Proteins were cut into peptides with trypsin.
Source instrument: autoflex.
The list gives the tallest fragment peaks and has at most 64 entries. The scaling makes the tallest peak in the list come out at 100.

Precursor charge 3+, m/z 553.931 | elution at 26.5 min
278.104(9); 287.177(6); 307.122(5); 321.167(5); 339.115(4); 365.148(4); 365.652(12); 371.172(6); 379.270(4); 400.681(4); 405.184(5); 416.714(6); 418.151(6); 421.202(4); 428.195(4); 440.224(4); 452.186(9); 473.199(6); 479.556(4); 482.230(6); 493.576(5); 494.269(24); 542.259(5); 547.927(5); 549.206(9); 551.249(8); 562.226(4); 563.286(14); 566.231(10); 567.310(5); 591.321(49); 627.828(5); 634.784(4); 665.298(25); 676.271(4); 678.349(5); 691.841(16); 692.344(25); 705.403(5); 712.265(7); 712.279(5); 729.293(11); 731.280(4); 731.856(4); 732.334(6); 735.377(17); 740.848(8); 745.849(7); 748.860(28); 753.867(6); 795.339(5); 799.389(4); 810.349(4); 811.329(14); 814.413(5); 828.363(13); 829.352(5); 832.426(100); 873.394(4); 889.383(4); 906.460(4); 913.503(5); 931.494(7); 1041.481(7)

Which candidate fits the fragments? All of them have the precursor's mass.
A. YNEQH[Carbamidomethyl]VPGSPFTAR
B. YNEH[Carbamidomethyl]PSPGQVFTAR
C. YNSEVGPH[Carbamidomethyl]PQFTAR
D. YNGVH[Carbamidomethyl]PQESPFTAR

It is A, YNEQH[Carbamidomethyl]VPGSPFTAR. Number of matched b and y ions: 13 for A, 3 for B, 4 for C and 5 for D.

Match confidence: strong, 90%
Peak identities: 494.27 y4, 591.32 y5, 678.35 y6, 735.38 y7, 832.43 y8, 416.71 y8++, 931.49 y9, 563.29 y10++, 691.84 y12++, 748.86 y13++, 729.29 b5, 365.15 b5++, 828.36 b6, 814.41 y8-H2O, 712.27 b5-NH3, 810.35 b6-H2O, 811.33 b6-NH3, 547.93 precursor-H2O+++, 452.19 EQH[Carbamidomethyl] internal, 551.25 EQH[Carbamidomethyl]V internal, 566.23 NEQH[Carbamidomethyl] internal, 692.34 y12++ isotope